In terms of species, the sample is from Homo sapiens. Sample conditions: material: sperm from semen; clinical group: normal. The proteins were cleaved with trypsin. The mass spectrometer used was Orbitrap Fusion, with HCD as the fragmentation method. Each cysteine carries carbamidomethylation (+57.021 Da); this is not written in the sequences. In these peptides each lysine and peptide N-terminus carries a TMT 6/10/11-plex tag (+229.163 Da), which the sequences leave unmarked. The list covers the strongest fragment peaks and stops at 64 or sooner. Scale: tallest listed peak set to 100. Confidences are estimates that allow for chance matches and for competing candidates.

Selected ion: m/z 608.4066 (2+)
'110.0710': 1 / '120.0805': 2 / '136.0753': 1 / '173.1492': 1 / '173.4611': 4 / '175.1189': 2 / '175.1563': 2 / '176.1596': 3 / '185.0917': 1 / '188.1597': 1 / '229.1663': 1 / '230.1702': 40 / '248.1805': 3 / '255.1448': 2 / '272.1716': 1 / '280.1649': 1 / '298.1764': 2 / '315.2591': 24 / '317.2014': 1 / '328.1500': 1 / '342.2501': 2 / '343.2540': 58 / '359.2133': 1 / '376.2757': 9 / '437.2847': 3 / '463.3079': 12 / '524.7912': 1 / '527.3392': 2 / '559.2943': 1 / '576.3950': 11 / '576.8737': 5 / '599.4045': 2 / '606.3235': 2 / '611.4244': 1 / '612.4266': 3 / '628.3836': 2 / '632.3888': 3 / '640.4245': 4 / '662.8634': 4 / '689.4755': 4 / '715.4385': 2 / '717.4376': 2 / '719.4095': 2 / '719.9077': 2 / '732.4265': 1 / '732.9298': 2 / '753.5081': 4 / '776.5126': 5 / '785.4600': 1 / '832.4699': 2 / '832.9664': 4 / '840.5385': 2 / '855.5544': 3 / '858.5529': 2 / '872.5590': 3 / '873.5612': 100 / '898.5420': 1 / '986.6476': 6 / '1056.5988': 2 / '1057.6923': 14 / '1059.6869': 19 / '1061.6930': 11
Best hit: LPSLLSK - 50%; LPSIISK - 50%
Fragment ions, assuming the first:
* 376.2757 = y1
* 463.3079 = y2
* 576.3950 = y3
* 689.4755 = y4
* 776.5126 = y5
* 873.5612 = y6
* 437.2847 = y6++
* 343.2540 = b1
* 527.3392 = b3
* 640.4245 = b4
* 753.5081 = b5
* 840.5385 = b6
* 855.5544 = y6-H2O
* 315.2591 = a1
* 612.4266 = a4
* 599.4045 = precursor-H2O++
* 185.0917 = int PS
* 280.1649 = int PSL-H2O
* 298.1764 = int PSL
* 230.1702 = whole tag